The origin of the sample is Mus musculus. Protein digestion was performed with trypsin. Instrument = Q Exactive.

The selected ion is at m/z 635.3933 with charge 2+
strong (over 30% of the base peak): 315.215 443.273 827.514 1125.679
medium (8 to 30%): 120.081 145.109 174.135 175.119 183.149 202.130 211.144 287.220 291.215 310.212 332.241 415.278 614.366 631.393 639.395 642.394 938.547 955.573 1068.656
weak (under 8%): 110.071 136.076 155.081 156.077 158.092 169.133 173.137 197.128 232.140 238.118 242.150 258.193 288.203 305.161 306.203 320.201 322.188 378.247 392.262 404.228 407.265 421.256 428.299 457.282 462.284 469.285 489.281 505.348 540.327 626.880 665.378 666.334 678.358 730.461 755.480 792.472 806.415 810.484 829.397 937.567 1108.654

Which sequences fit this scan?
[iTRAQ4plex]-GLQPVPIVFR (prob. 99%)

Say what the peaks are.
{"120.081": "F immonium", "145.109": "whole tag", "158.092": "y1-NH3", "169.133": "int PV-CO", "174.135": "a1", "175.119": "y1", "183.149": "int PI-CO", "197.128": "int PV", "202.130": "b1", "211.144": "int PI", "242.150": "int LQ", "287.220": "a2", "305.161": "y2-NH3", "310.212": "int VPI", "315.215": "b2", "322.188": "y2", "404.228": "y3-NH3", "407.265": "int PVPI", "415.278": "a3", "421.256": "y3", "443.273": "b3", "457.282": "int PIVF", "540.327": "b4", "614.366": "y5-NH3", "626.880": "p-NH3++", "631.393": "y5", "639.395": "b5", "730.461": "y6", "810.484": "y7-NH3", "827.514": "y7", "938.547": "y8-NH3", "955.573": "y8", "1068.656": "y9"}